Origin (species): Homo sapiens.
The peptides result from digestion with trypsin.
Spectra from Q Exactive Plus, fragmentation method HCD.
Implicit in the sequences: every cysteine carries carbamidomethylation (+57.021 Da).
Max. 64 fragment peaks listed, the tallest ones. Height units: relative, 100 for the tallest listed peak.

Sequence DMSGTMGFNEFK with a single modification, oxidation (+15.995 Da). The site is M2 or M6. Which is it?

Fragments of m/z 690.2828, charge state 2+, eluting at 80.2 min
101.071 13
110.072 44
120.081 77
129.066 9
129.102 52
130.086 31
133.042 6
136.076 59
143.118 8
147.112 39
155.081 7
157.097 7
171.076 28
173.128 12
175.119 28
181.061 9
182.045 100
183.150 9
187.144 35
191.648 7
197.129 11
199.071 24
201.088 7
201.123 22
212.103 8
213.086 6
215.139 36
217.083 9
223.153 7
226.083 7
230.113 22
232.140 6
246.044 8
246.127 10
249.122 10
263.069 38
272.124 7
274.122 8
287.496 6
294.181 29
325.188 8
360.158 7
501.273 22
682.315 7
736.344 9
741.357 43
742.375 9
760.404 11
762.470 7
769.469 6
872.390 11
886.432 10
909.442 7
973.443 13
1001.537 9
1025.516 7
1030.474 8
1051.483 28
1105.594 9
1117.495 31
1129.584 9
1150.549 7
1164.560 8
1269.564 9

b2 at 263.069, y8 at 973.443 and y10 at 1117.495 can be matched with the modification on M2, but not with it on M6. The location is M2: DM[Oxidation]SGTMGFNEFK.

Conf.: near certain
Identified fragments: 120.08: immonium F; 129.10: y1-H2O; 130.09: y1-NH3; 147.11: y1; 199.07: b2-CH4SO; 263.07: b2; 294.18: y2; 741.36: y6; 872.39: y7; 973.44: y8; 1117.50: y10